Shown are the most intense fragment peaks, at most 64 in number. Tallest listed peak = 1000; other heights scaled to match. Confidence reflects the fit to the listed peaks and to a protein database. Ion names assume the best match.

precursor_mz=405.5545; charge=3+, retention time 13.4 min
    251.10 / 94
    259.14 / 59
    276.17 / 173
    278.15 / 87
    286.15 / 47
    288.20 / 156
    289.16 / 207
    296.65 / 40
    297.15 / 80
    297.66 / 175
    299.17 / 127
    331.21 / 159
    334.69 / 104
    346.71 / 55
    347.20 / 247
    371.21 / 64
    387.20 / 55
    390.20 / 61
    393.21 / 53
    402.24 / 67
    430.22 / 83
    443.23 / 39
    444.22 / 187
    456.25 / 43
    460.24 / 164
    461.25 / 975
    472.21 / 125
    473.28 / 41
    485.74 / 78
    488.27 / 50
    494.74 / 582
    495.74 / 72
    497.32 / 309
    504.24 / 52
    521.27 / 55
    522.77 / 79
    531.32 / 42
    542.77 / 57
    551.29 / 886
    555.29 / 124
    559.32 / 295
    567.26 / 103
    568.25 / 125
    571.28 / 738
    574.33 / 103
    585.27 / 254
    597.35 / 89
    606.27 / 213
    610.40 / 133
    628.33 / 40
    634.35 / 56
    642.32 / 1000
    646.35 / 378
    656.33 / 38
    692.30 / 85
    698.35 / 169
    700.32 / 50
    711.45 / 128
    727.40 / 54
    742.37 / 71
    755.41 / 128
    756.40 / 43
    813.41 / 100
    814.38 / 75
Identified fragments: y6-17^2+ at 286.15, y3 at 289.16, internal ALGG at 299.17, y4 at 402.24, y8^2+ at 430.22, y5-17 at 456.25, y5 at 473.28, y9-18^2+ at 485.74, y9^2+ at 494.74, y10-17^2+ at 542.77, y10^2+ at 551.29, y6-17 at 571.28, b6 at 742.37, b7 at 813.41
Proposed sequence: LIERDDALGGR (confidence 99%)
Modified residues: none; Error: +0.1 ppm; Explained intensity: 29%; Bond coverage: 6 of 10; From protein: Pyridine nucleotide-disulphide oxidoreductase (MXAN_3962, Q1D5D1); Protein positions: 203-213; Species: Myxococcus xanthus; Precursor neutral mass: 1213.642 Da; Order not fixed by the main ion series: R4-D6, G9-R11

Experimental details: The material is from Myxococcus xanthus DK 1622. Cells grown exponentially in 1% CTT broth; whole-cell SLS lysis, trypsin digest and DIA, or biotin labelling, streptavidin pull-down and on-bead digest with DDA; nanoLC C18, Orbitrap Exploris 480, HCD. The sample: strain: DK1622 background; material: cells. The protease here was trypsin. Spectra were acquired by HCD fragmentation; the instrument was Orbitrap Exploris 480.